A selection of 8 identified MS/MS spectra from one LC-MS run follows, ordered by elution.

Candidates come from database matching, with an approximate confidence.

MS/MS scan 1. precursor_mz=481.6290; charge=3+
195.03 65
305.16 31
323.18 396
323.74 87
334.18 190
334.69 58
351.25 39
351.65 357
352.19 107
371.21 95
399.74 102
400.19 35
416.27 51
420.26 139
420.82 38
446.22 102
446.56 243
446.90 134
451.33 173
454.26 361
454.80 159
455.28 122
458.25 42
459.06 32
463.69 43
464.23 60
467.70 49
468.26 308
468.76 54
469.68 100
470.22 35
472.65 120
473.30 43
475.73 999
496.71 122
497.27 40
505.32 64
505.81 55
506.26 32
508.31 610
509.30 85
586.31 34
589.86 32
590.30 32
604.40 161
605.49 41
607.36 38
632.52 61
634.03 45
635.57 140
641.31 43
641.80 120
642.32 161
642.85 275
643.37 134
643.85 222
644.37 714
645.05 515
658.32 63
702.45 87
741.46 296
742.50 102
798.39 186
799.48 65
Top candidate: (+304.21)-LSVHGHGK(+304.21)
Match confidence: 99%
Mass error: +0.1 ppm; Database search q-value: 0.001; Source protein: Putative secreted protein (KY5_7364, A0A291QLE7); Protein's organism: Streptomyces formicae; Observed mass: 1441.865 Da
Ion assignments:
195.03 65 unassigned
305.16 31 unassigned
323.18 396 y3++
323.74 87 unassigned
334.18 190 unassigned
334.69 58 unassigned
351.25 39 unassigned
351.65 357 y4++
352.19 107 unassigned
371.21 95 b4++
399.74 102 b5++
400.19 35 unassigned
416.27 51 unassigned
420.26 139 y5++
420.82 38 unassigned
446.22 102 unassigned
446.56 243 unassigned
446.90 134 unassigned
451.33 173 y1
454.26 361 unassigned
454.80 159 unassigned
455.28 122 unassigned
458.25 42 unassigned
459.06 32 unassigned
463.69 43 unassigned
464.23 60 unassigned
467.70 49 unassigned
468.26 308 b6++
468.76 54 unassigned
469.68 100 y6++
470.22 35 unassigned
472.65 120 unassigned
473.30 43 unassigned
475.73 999 precursor-H2O+++
496.71 122 b7++
497.27 40 unassigned
505.32 64 b2
505.81 55 unassigned
506.26 32 unassigned
508.31 610 y2
509.30 85 y2 isotope
586.31 34 unassigned
589.86 32 unassigned
590.30 32 unassigned
604.40 161 b3
605.49 41 b3 isotope
607.36 38 unassigned
632.52 61 unassigned
634.03 45 unassigned
635.57 140 unassigned
641.31 43 unassigned
641.80 120 unassigned
642.32 161 unassigned
642.85 275 unassigned
643.37 134 unassigned
643.85 222 unassigned
644.37 714 unassigned
645.05 515 unassigned
658.32 63 unassigned
702.45 87 y4
741.46 296 b4
742.50 102 b4 isotope
798.39 186 b5
799.48 65 b5 isotope

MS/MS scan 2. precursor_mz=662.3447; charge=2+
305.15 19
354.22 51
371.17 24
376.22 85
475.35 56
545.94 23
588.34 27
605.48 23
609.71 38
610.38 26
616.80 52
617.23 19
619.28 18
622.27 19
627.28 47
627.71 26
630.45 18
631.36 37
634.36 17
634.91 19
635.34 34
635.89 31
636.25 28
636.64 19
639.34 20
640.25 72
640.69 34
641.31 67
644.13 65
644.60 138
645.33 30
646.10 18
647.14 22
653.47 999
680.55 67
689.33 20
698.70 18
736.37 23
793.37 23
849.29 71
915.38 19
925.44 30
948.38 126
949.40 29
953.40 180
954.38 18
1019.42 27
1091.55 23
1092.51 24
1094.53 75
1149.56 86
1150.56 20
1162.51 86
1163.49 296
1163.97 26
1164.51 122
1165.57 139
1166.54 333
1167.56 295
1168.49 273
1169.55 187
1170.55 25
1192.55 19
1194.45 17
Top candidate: (+304.21)-AVC(+57.02)TGC(+57.02)PVR
Match confidence: 99%
Mass error: -0.8 ppm; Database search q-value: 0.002; Source protein: Transcriptional regulator WhiB (whiB, A0ABY3WD21); Protein's organism: Streptomyces formicae; Observed mass: 1322.675 Da
Ion assignments:
305.15 19 unassigned
354.22 51 y3-NH3
371.17 24 y3
376.22 85 b1
475.35 56 b2
545.94 23 unassigned
588.34 27 y5
605.48 23 unassigned
609.71 38 unassigned
610.38 26 unassigned
616.80 52 unassigned
617.23 19 unassigned
619.28 18 unassigned
622.27 19 unassigned
627.28 47 unassigned
627.71 26 unassigned
630.45 18 unassigned
631.36 37 unassigned
634.36 17 unassigned
634.91 19 unassigned
635.34 34 b3
635.89 31 unassigned
636.25 28 unassigned
636.64 19 unassigned
639.34 20 unassigned
640.25 72 unassigned
640.69 34 unassigned
641.31 67 unassigned
644.13 65 unassigned
644.60 138 unassigned
645.33 30 unassigned
646.10 18 unassigned
647.14 22 unassigned
653.47 999 precursor-H2O++
680.55 67 unassigned
689.33 20 y6
698.70 18 unassigned
736.37 23 b4
793.37 23 b5
849.29 71 y7
915.38 19 unassigned
925.44 30 a6
948.38 126 y8
949.40 29 y8 isotope
953.40 180 b6
954.38 18 b6 isotope
1019.42 27 unassigned
1091.55 23 unassigned
1092.51 24 unassigned
1094.53 75 unassigned
1149.56 86 b8
1150.56 20 b8 isotope
1162.51 86 unassigned
1163.49 296 unassigned
1163.97 26 unassigned
1164.51 122 unassigned
1165.57 139 unassigned
1166.54 333 unassigned
1167.56 295 unassigned
1168.49 273 unassigned
1169.55 187 unassigned
1170.55 25 unassigned
1192.55 19 unassigned
1194.45 17 unassigned

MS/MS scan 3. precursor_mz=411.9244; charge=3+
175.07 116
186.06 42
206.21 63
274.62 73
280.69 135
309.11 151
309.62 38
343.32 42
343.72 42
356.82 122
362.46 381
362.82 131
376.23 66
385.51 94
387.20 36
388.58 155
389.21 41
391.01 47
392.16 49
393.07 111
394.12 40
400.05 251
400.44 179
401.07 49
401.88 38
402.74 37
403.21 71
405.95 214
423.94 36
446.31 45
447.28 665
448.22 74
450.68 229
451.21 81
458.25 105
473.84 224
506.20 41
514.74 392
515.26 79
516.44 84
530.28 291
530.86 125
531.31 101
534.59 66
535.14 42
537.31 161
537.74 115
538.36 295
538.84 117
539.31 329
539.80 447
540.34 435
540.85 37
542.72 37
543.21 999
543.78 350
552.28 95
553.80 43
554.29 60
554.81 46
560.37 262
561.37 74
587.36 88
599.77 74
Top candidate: (+304.21)-SRVEAVIR
Match confidence: 90%
Mass error: -1.0 ppm; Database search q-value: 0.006; Source protein: Protein yceI (KY5_3935, A0A291QBV9); Protein's organism: Streptomyces formicae; Observed mass: 1232.751 Da
Ion assignments:
175.07 116 y1
186.06 42 unassigned
206.21 63 unassigned
274.62 73 unassigned
280.69 135 unassigned
309.11 151 unassigned
309.62 38 unassigned
343.32 42 unassigned
343.72 42 y6++
356.82 122 unassigned
362.46 381 unassigned
362.82 131 unassigned
376.23 66 unassigned
385.51 94 unassigned
387.20 36 y3
388.58 155 unassigned
389.21 41 unassigned
391.01 47 unassigned
392.16 49 b1
393.07 111 unassigned
394.12 40 unassigned
400.05 251 unassigned
400.44 179 unassigned
401.07 49 unassigned
401.88 38 unassigned
402.74 37 unassigned
403.21 71 unassigned
405.95 214 unassigned
423.94 36 unassigned
446.31 45 unassigned
447.28 665 unassigned
448.22 74 unassigned
450.68 229 unassigned
451.21 81 unassigned
458.25 105 y4
473.84 224 b6++
506.20 41 unassigned
514.74 392 unassigned
515.26 79 unassigned
516.44 84 unassigned
530.28 291 b7++ or b2-H2O
530.86 125 unassigned
531.31 101 unassigned
534.59 66 unassigned
535.14 42 unassigned
537.31 161 unassigned
537.74 115 unassigned
538.36 295 unassigned
538.84 117 unassigned
539.31 329 unassigned
539.80 447 unassigned
540.34 435 unassigned
540.85 37 unassigned
542.72 37 unassigned
543.21 999 unassigned
543.78 350 unassigned
552.28 95 unassigned
553.80 43 unassigned
554.29 60 unassigned
554.81 46 unassigned
560.37 262 unassigned
561.37 74 unassigned
587.36 88 y5
599.77 74 unassigned

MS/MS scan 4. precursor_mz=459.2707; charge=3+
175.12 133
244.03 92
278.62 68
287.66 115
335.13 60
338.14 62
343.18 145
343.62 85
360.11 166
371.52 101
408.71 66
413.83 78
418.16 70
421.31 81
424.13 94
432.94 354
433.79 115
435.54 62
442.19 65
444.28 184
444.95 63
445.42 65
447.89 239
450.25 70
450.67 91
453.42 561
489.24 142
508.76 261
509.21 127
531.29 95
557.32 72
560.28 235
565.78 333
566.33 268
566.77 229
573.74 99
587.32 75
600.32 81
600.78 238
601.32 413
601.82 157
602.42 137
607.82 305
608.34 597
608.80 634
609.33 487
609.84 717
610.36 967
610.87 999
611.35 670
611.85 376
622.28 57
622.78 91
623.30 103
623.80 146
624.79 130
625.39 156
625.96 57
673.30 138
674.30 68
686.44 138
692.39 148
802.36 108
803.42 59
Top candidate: (+304.21)-LRELAENAR
Match confidence: 99%
Mass error: -0.1 ppm; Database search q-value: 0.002; Source protein: Chorismate mutase I (KY5_1980c, A0A291Q628); Protein's organism: Streptomyces formicae; Observed mass: 1374.790 Da
Ion assignments:
175.12 133 y1
244.03 92 unassigned
278.62 68 unassigned
287.66 115 b2++
335.13 60 unassigned
338.14 62 unassigned
343.18 145 unassigned
343.62 85 unassigned
360.11 166 y3
371.52 101 unassigned
408.71 66 b4++
413.83 78 unassigned
418.16 70 b1
421.31 81 unassigned
424.13 94 unassigned
432.94 354 unassigned
433.79 115 unassigned
435.54 62 unassigned
442.19 65 unassigned
444.28 184 b5++
444.95 63 unassigned
445.42 65 unassigned
447.89 239 unassigned
450.25 70 unassigned
450.67 91 unassigned
453.42 561 precursor-H2O+++
489.24 142 y4
508.76 261 b6++
509.21 127 unassigned
531.29 95 unassigned
557.32 72 unassigned
560.28 235 y5
565.78 333 b7++
566.33 268 unassigned
566.77 229 unassigned
573.74 99 unassigned
587.32 75 unassigned
600.32 81 unassigned
600.78 238 unassigned
601.32 413 b8++
601.82 157 unassigned
602.42 137 unassigned
607.82 305 unassigned
608.34 597 unassigned
608.80 634 unassigned
609.33 487 unassigned
609.84 717 unassigned
610.36 967 unassigned
610.87 999 unassigned
611.35 670 unassigned
611.85 376 unassigned
622.28 57 unassigned
622.78 91 unassigned
623.30 103 unassigned
623.80 146 unassigned
624.79 130 unassigned
625.39 156 unassigned
625.96 57 unassigned
673.30 138 y6
674.30 68 y6 isotope
686.44 138 b3-NH3
692.39 148 unassigned
802.36 108 y7
803.42 59 y7 isotope

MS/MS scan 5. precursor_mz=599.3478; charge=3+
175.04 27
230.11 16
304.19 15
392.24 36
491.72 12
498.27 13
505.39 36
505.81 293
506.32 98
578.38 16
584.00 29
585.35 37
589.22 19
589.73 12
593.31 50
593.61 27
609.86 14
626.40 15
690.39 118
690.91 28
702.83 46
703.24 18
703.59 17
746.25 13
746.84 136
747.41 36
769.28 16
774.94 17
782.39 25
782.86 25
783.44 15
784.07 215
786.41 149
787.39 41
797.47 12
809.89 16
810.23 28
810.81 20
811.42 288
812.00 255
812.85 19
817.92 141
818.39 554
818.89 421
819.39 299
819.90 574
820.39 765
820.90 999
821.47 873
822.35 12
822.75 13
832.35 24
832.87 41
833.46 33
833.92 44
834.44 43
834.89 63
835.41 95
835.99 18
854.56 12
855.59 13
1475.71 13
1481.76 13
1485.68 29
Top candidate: (+304.21)-SWK(+304.21)PSGQLER
Match confidence: 90%
Mass error: -1.2 ppm; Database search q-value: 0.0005; Source protein: Putative lipoprotein (KY5_5078, A0A291QF03); Protein's organism: Streptomyces formicae; Observed mass: 1795.022 Da
Ion assignments:
175.04 27 y1
230.11 16 unassigned
304.19 15 unassigned
392.24 36 b1
491.72 12 unassigned
498.27 13 unassigned
505.39 36 unassigned
505.81 293 b3++
506.32 98 unassigned
578.38 16 unassigned
584.00 29 unassigned
585.35 37 y5-NH3
589.22 19 unassigned
589.73 12 unassigned
593.31 50 precursor-H2O+++
593.61 27 unassigned
609.86 14 unassigned
626.40 15 unassigned
690.39 118 b7++
690.91 28 unassigned
702.83 46 y9++
703.24 18 unassigned
703.59 17 unassigned
746.25 13 unassigned
746.84 136 b8++
747.41 36 unassigned
769.28 16 unassigned
774.94 17 unassigned
782.39 25 unassigned
782.86 25 unassigned
783.44 15 unassigned
784.07 215 unassigned
786.41 149 y7
787.39 41 y7 isotope
797.47 12 unassigned
809.89 16 unassigned
810.23 28 unassigned
810.81 20 unassigned
811.42 288 b9++
812.00 255 unassigned
812.85 19 unassigned
817.92 141 unassigned
818.39 554 unassigned
818.89 421 unassigned
819.39 299 unassigned
819.90 574 unassigned
820.39 765 unassigned
820.90 999 unassigned
821.47 873 unassigned
822.35 12 unassigned
822.75 13 unassigned
832.35 24 unassigned
832.87 41 unassigned
833.46 33 unassigned
833.92 44 unassigned
834.44 43 unassigned
834.89 63 unassigned
835.41 95 unassigned
835.99 18 unassigned
854.56 12 unassigned
855.59 13 unassigned
1475.71 13 unassigned
1481.76 13 unassigned
1485.68 29 unassigned

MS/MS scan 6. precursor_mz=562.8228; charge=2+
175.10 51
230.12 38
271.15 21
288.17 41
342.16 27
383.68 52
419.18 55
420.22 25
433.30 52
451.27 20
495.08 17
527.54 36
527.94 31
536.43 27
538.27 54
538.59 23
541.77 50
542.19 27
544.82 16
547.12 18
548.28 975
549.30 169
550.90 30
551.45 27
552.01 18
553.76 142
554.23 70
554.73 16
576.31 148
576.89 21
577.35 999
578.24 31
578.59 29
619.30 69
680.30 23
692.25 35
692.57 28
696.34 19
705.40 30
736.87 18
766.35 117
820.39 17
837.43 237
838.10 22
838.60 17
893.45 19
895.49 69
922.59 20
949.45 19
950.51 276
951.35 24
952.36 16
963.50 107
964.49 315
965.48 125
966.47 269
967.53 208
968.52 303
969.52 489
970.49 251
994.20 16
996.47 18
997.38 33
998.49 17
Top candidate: (+304.21)-QDAFALR
Match confidence: 99%
Mass error: -0.0 ppm; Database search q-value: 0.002; Source protein: acetyl-CoA C-acyltransferase (KY5_7306, A0A291QLH1); Protein's organism: Streptomyces formicae; Observed mass: 1123.631 Da
Ion assignments:
175.10 51 y1
230.12 38 unassigned
271.15 21 y2-NH3
288.17 41 y2
342.16 27 y3-NH3
383.68 52 unassigned
419.18 55 unassigned
420.22 25 unassigned
433.30 52 b1
451.27 20 unassigned
495.08 17 unassigned
527.54 36 unassigned
527.94 31 unassigned
536.43 27 unassigned
538.27 54 unassigned
538.59 23 unassigned
541.77 50 unassigned
542.19 27 unassigned
544.82 16 unassigned
547.12 18 unassigned
548.28 975 b2
549.30 169 b2 isotope
550.90 30 unassigned
551.45 27 unassigned
552.01 18 unassigned
553.76 142 precursor-H2O++
554.23 70 unassigned
554.73 16 unassigned
576.31 148 unassigned
576.89 21 unassigned
577.35 999 y5
578.24 31 y5 isotope
578.59 29 unassigned
619.30 69 b3
680.30 23 unassigned
692.25 35 unassigned
692.57 28 unassigned
696.34 19 unassigned
705.40 30 unassigned
736.87 18 unassigned
766.35 117 b4
820.39 17 unassigned
837.43 237 b5
838.10 22 unassigned
838.60 17 unassigned
893.45 19 unassigned
895.49 69 unassigned
922.59 20 unassigned
949.45 19 unassigned
950.51 276 b6
951.35 24 b6 isotope
952.36 16 unassigned
963.50 107 unassigned
964.49 315 unassigned
965.48 125 unassigned
966.47 269 unassigned
967.53 208 unassigned
968.52 303 unassigned
969.52 489 unassigned
970.49 251 unassigned
994.20 16 unassigned
996.47 18 unassigned
997.38 33 unassigned
998.49 17 unassigned

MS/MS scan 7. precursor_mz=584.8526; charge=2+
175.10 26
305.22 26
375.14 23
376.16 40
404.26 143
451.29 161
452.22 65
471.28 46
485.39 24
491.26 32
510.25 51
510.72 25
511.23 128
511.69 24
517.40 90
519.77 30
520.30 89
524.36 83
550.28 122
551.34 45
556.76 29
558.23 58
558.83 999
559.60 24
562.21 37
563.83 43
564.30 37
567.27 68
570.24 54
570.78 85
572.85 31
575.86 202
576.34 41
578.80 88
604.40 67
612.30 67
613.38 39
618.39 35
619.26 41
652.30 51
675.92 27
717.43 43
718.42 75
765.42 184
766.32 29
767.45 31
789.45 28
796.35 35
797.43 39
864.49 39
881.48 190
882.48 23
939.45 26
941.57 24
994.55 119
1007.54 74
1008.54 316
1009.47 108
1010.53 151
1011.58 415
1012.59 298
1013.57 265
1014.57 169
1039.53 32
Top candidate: (+304.21)-VLSYNIR
Match confidence: 99%
Mass error: -2.6 ppm; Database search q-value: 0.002; Observed mass: 1167.691 Da
Ion assignments:
175.10 26 y1
305.22 26 unassigned
375.14 23 unassigned
376.16 40 unassigned
404.26 143 b1
451.29 161 unassigned
452.22 65 unassigned
471.28 46 unassigned
485.39 24 unassigned
491.26 32 unassigned
510.25 51 unassigned
510.72 25 unassigned
511.23 128 unassigned
511.69 24 unassigned
517.40 90 b2
519.77 30 unassigned
520.30 89 unassigned
524.36 83 unassigned
550.28 122 unassigned
551.34 45 unassigned
556.76 29 unassigned
558.23 58 unassigned
558.83 999 unassigned
559.60 24 unassigned
562.21 37 unassigned
563.83 43 unassigned
564.30 37 unassigned
567.27 68 unassigned
570.24 54 unassigned
570.78 85 unassigned
572.85 31 unassigned
575.86 202 precursor-H2O++
576.34 41 unassigned
578.80 88 unassigned
604.40 67 b3
612.30 67 unassigned
613.38 39 unassigned
618.39 35 unassigned
619.26 41 unassigned
652.30 51 y5
675.92 27 unassigned
717.43 43 unassigned
718.42 75 unassigned
765.42 184 y6
766.32 29 y6 isotope
767.45 31 b4
789.45 28 unassigned
796.35 35 unassigned
797.43 39 unassigned
864.49 39 b5-NH3
881.48 190 b5
882.48 23 b5 isotope
939.45 26 unassigned
941.57 24 unassigned
994.55 119 b6
1007.54 74 unassigned
1008.54 316 unassigned
1009.47 108 unassigned
1010.53 151 unassigned
1011.58 415 unassigned
1012.59 298 unassigned
1013.57 265 unassigned
1014.57 169 unassigned
1039.53 32 unassigned

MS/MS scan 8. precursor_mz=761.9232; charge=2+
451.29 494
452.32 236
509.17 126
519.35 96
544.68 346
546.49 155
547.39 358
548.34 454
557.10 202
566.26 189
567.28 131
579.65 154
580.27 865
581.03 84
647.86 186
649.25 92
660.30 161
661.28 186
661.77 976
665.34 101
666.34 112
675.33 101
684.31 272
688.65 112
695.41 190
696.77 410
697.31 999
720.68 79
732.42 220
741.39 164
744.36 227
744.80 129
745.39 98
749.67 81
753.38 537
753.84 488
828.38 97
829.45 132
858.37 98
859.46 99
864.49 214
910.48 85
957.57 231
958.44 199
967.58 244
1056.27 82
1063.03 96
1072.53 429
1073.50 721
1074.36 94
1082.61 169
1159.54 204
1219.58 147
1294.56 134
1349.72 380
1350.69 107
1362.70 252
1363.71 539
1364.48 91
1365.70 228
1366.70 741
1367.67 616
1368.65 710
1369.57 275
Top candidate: (+304.21)-FNEYVDK(+304.21)
Match confidence: 90%
Mass error: -0.4 ppm; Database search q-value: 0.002; Source protein: Tellurium resistance protein (KY5_0442, A0A291Q151); Protein's organism: Streptomyces formicae; Observed mass: 1521.832 Da
Ion assignments:
451.29 494 y1
452.32 236 b1
509.17 126 unassigned
519.35 96 unassigned
544.68 346 unassigned
546.49 155 unassigned
547.39 358 unassigned
548.34 454 b2-H2O
557.10 202 unassigned
566.26 189 b2 or y2
567.28 131 unassigned
579.65 154 unassigned
580.27 865 unassigned
581.03 84 unassigned
647.86 186 unassigned
649.25 92 unassigned
660.30 161 unassigned
661.28 186 unassigned
661.77 976 unassigned
665.34 101 y3
666.34 112 unassigned
675.33 101 unassigned
684.31 272 unassigned
688.65 112 unassigned
695.41 190 b3
696.77 410 unassigned
697.31 999 unassigned
720.68 79 unassigned
732.42 220 unassigned
741.39 164 unassigned
744.36 227 unassigned
744.80 129 unassigned
745.39 98 unassigned
749.67 81 unassigned
753.38 537 precursor-H2O++
753.84 488 unassigned
828.38 97 y4
829.45 132 unassigned
858.37 98 b4
859.46 99 unassigned
864.49 214 unassigned
910.48 85 unassigned
957.57 231 y5 or b5
958.44 199 unassigned
967.58 244 unassigned
1056.27 82 unassigned
1063.03 96 unassigned
1072.53 429 b6
1073.50 721 unassigned
1074.36 94 unassigned
1082.61 169 unassigned
1159.54 204 unassigned
1219.58 147 unassigned
1294.56 134 unassigned
1349.72 380 unassigned
1350.69 107 unassigned
1362.70 252 unassigned
1363.71 539 unassigned
1364.48 91 unassigned
1365.70 228 unassigned
1366.70 741 unassigned
1367.67 616 unassigned
1368.65 710 unassigned
1369.57 275 unassigned

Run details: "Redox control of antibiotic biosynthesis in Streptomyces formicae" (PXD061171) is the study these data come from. The sample was prepared from Streptomyces formicae. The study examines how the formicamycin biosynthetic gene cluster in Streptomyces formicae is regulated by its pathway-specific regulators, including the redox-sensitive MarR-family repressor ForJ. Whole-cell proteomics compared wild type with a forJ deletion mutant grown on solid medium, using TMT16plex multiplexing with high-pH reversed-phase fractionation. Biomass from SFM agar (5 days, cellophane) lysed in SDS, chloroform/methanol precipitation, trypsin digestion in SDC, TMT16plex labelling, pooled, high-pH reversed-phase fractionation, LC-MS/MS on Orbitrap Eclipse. The sample: material: whole-cell biomass; medium: SFM agar; time: 5 days growth. The proteins were cleaved with trypsin. The peptide ions were fragmented by CID; the mass spectrometer was Orbitrap Eclipse. Fragment m/z values are accurate only to about 0.5.